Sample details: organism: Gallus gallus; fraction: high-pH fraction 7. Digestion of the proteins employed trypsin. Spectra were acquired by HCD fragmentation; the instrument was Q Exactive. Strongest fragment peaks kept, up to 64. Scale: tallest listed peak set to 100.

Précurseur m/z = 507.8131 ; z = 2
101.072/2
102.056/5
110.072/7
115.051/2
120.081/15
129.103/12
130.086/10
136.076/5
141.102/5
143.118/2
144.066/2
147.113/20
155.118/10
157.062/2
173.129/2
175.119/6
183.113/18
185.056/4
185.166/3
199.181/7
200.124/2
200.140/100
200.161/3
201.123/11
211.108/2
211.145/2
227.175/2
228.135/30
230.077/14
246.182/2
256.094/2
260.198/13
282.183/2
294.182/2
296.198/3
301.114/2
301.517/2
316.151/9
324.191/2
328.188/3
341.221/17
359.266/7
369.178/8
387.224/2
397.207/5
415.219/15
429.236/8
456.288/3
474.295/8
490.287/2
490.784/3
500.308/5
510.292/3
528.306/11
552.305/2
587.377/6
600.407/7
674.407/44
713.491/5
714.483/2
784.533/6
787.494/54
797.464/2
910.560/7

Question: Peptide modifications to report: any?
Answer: None to report.

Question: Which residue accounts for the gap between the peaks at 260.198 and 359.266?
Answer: For a gap of 99.068, the match is valine (V), with residue mass 99.068.

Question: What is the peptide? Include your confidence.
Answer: NLLSLDVIK (confidence 0.99)

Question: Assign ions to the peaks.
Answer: 147.113 [y1]; 260.198 [y2]; 359.266 [y3]; 474.295 [y4]; 587.377 [y5]; 674.407 [y6]; 787.494 [y7]; 228.135 [b2]; 341.221 [b3]; 129.103 [y1-H2O]; 130.086 [y1-NH3]; 456.288 [y4-H2O]; 211.108 [b2-NH3]; 324.191 [b3-NH3]; 200.140 [a2]; 173.129 [internal LS-CO]; 183.113 [internal LS-H2O]; 199.181 [internal LL-CO]; 201.123 [internal LS]; 227.175 [internal LL]; 316.151 [internal SLD]; 328.188 [internal LDV]; 415.219 [internal SLDV]; 429.236 [internal LSLD]

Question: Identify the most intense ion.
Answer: The ion at m/z 200.140 is a2, corresponding to the first 2 residues (NL), charge 1+, minus CO.

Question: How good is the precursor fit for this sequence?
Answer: Error -0.4 ppm vs. calculated m/z 507.8133.

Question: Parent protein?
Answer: WD repeat domain 36 (WDR36, A0A8V0YDD9, Gallus gallus), residues 786 to 794; it is shared, with other genes numbering 1.